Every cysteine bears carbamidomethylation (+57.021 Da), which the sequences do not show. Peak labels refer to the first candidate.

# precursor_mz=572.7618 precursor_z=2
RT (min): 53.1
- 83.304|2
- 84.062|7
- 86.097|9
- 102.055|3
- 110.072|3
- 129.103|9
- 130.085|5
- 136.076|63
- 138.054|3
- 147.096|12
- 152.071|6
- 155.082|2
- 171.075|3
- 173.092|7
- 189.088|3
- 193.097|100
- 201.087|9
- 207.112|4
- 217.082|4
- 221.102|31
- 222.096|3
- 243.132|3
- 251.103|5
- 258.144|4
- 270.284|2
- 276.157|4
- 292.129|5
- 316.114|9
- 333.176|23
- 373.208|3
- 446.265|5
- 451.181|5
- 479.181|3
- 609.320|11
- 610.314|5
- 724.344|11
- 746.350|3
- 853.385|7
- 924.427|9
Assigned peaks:
y2 276.157
y3 333.176
y4 446.265
y5 609.320
y6 724.344
y7 853.385
y8 924.427
b3 292.129
y1-H2O 129.103
y1-NH3 130.085
y2-H2O 258.144
a2 193.097
internal AE-CO 173.092
internal AE 201.087
internal AED 316.114
Imm-L/I 86.097
Imm-E 102.055
Imm-Y 136.076
Suggested sequence: GYAEDYLGEK (confident, 99%)
Modifications: none; Monoisotopic mass: 1143.5084 Da; Source protein: Chaperone protein DnaK (dnaK, Q04LY0); Species: Streptococcus pneumoniae; Neutral mass: 1143.509 Da

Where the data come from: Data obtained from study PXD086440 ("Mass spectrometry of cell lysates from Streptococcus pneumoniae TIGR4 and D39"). Species listed for the study: Streptococcus pneumoniae TIGR4 and Streptococcus pneumoniae D39. Experimental condition: strain: TIGR4; genotype: wild type; material: cell lysate; extract: size-exclusion fractions 4-5, >10 kDa, SDS-PAGE band. Peptides were produced with trypsin as the protease. Analysis was carried out on Q Exactive HF.